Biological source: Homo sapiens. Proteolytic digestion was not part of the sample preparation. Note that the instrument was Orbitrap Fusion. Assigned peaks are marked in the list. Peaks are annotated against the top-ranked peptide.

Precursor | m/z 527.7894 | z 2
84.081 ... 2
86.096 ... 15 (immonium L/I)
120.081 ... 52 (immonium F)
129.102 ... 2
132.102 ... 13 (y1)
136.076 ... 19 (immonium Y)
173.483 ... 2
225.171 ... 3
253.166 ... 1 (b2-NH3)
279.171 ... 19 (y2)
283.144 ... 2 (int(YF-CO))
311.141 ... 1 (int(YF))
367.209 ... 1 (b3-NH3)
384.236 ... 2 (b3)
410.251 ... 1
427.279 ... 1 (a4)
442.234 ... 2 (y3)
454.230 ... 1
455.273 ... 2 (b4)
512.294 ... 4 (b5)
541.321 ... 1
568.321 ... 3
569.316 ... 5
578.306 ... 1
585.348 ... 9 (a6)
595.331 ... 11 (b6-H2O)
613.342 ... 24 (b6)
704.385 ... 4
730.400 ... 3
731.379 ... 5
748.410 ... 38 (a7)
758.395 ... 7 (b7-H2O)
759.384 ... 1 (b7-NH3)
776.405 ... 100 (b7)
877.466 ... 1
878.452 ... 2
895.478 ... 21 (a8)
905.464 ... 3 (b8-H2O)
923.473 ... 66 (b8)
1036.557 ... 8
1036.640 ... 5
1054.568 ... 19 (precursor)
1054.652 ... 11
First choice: RLNAGTYFL
Confidence: 99%
Could also be: none close
Formula: C49H75N13O13; Theoretical neutral mass: 1053.5607 Da; Error: +3.3 ppm; Bonds covered: 6 of 8; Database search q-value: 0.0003; Protein's organism: Homo sapiens; Precursor neutral mass: 1053.564 Da